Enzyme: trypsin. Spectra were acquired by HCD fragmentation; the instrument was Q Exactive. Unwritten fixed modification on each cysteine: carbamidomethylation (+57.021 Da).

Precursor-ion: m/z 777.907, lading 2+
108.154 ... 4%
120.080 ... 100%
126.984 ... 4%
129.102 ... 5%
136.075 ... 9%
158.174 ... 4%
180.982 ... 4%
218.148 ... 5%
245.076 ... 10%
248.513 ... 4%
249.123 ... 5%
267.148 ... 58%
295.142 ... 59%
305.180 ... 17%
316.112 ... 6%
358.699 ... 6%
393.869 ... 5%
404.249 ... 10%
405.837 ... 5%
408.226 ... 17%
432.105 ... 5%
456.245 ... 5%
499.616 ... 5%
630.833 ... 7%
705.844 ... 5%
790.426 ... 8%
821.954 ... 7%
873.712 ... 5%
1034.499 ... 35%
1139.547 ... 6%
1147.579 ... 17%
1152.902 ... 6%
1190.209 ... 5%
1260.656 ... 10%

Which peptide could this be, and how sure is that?
- FFILDEADSLVSAK: near certain, 99%

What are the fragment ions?
120.080 Imm-F, 129.102 y1-H2O, 218.148 y2, 245.076 internal-DE, 267.148 a2, 295.142 b2, 305.180 y3, 316.112 internal-DEA, 404.249 y4, 408.226 b3, 630.833 y12^2, 790.426 y8, 1034.499 y10, 1147.579 y11, 1260.656 y12